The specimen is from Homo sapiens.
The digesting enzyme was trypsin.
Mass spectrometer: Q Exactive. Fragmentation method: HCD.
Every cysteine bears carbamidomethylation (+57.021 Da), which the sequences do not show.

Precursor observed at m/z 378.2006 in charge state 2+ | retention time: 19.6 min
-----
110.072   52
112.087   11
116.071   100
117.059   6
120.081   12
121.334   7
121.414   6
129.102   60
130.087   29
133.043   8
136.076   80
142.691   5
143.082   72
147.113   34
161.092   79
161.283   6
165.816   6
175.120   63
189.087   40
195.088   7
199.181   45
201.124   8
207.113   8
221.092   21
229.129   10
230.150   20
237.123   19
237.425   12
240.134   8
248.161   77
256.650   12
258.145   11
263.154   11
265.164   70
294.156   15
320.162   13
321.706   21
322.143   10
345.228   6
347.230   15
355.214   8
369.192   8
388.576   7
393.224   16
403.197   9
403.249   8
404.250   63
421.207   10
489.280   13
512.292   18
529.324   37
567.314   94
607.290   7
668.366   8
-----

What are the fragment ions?
- 147.11: y1
- 248.16: y2
- 347.23: y3
- 404.25: y4
- 567.31: y5
- 668.37: y6
- 189.09: b2
- 129.10: y1-H2O
- 130.09: y1-NH3
- 230.15: y2-H2O
- 161.09: a2
- 369.19: p-H2O²⁺
- 240.13: GVT-H2O internal
- 258.15: GVT internal
- 320.16: YGV internal
- 421.21: TYGV internal
- 136.08: Y immonium

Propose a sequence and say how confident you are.
STYGVTK (almost certain)

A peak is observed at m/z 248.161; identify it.
The ion at m/z 248.161 is y2, corresponding to the last 2 residues (TK), charge 1+.